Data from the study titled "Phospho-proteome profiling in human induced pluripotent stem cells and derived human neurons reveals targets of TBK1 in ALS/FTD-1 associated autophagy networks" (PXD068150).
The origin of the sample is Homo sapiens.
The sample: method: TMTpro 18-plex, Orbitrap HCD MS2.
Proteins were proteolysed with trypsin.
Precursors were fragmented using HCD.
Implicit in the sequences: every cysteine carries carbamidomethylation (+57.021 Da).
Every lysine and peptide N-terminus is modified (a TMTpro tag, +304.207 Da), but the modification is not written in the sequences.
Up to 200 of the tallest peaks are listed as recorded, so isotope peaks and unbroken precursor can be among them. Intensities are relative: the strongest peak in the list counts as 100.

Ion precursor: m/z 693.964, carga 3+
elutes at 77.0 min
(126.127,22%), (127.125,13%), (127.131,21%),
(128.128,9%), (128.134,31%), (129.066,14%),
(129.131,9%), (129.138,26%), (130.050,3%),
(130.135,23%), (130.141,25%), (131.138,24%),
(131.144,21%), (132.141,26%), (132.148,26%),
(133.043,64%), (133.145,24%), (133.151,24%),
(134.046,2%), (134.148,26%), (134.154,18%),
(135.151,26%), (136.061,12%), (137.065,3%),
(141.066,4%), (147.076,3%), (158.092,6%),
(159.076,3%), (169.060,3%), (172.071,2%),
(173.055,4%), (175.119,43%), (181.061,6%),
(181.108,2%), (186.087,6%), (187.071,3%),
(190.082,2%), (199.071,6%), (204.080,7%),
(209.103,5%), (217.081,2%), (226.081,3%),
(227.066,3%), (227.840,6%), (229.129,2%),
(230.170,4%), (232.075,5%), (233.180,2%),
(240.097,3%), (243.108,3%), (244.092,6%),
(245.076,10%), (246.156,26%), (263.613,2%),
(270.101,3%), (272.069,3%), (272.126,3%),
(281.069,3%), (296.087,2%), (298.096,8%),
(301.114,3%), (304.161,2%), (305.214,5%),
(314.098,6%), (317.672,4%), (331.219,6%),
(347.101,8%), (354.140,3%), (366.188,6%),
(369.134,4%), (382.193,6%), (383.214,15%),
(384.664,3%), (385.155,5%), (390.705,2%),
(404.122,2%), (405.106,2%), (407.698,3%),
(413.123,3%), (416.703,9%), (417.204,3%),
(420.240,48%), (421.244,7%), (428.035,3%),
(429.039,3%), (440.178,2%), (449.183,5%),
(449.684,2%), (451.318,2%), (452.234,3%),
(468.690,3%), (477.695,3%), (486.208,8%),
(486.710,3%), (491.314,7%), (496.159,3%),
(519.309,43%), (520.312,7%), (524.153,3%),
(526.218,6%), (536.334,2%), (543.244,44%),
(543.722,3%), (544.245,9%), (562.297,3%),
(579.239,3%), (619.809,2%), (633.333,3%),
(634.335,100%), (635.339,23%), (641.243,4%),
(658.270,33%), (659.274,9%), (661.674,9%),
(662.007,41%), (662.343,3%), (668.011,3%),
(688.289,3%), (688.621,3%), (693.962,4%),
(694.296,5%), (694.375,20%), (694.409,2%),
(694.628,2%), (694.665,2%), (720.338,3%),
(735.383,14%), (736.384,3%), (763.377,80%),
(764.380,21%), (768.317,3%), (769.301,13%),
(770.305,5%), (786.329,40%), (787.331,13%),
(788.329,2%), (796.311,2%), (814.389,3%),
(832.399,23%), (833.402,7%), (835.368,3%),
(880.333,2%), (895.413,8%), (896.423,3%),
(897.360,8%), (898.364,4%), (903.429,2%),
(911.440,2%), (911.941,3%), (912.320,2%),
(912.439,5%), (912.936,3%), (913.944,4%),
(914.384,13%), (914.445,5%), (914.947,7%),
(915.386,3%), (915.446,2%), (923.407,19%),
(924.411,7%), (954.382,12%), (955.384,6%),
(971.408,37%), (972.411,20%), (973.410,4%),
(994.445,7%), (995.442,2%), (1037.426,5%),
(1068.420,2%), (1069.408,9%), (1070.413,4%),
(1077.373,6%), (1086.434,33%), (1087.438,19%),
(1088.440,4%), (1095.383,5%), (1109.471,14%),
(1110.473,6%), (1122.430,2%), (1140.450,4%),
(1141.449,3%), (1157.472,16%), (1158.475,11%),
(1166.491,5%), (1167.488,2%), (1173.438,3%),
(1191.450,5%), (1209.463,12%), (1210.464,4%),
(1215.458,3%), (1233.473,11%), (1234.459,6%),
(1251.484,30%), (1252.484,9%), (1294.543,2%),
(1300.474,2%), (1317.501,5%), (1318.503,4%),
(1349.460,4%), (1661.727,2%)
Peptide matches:
#1 DVDECADGQQDCHAR | near certain
Formula: C74[13C]7H127N25[15N]2O33S2
Backbone bonds with an ion: 14 of 14
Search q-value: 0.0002
Precursor neutral mass: 2078.870 Da
Identified fragments:
b3 634.335
b4 763.377
immonium C(cam) 133.043
b1 420.240
y4 543.244
b2 519.309
y1 175.119
y6 786.329
y8 971.408
y5 658.270
y9 1086.434
reporter ion 128.134
reporter ion 135.151
y2 246.156
reporter ion 132.148
reporter ion 132.141
reporter ion 129.138
reporter ion 134.148
reporter ion 130.141
reporter ion 133.151
reporter ion 133.145
reporter ion 131.138
b3 13C 635.339
reporter ion 130.135
reporter ion 126.127
b4 13C 764.380
reporter ion 131.144
reporter ion 127.131
y8 13C 972.411
b5 923.407
y9 13C 1087.438
reporter ion 134.154
y10 1157.472
y3 383.214
a4 735.383
b7 1109.471
y6 13C 787.331
reporter ion 127.125
y6-NH3 769.301
y7 914.384
y8-NH3 954.382
y10 13C 1158.475
DE internal 245.076
y4 13C 544.245
reporter ion 129.131
y9-NH3 1069.408
reporter ion 128.128
y5 13C 659.274
CH internal 298.096
a5 895.413
CAD internal 347.101
y8^2 486.208
y7-NH3 897.360
b5 13C 924.411
b6 994.445
CA-CO internal 204.080
b1 13C 421.244
b2 13C 520.312
a2 491.314
y3-NH3 366.188
b7 13C 1110.473
y8-NH3 13C 955.384
QD internal 244.092
GQ internal 186.087
y4-NH3 526.218
y1-NH3 158.092
prec^3 13C 694.296
b8 1166.491
CA internal 232.075
HA internal 209.103
y6-NH3 13C 770.305
y6-NH3^2 385.155
cleaved tag 305.214
y7-NH3^2 449.183
y11 1317.501
y5-NH3 641.243
prec^3 693.962
DG internal 173.055
y11 13C 1318.503
y9-NH3 13C 1070.413
CHA internal 369.134
y10-NH3 1140.450
y7-NH3 13C 898.364
y9 13C2 1088.440
y8 13C2 973.410
a4 13C 736.384
y7 13C 915.386
y10-NH3 13C 1141.449
y8^2 13C 486.710
y6-H2O 768.317
DE-H2O internal 227.066
CH-CO internal 270.101
prec-NH3^3 688.289
DCH internal 413.123
y6-H2O^2 384.664
a5 13C 896.423
AD internal 187.071
y9^2 543.722
DGQ internal 301.114
y4^2 272.126
prec-NH3^3 13C 688.621
AD-CO internal 159.076
y10^2 579.239
y8-NH3^2 477.695
prec^3 13C2 694.628
y7-NH3^2 13C 449.684
b6 13C 995.442
b8 13C 1167.488
QDC internal 404.122
y6 13C2 788.329
y11-NH3 1300.474
DEC internal 405.106
DE-CO internal 217.081
y9-H2O 1068.420
immonium C(cam) 13C 134.046
y2-NH3 229.129
b9 1294.543
y4-NH3^2 263.613
HA-CO internal 181.108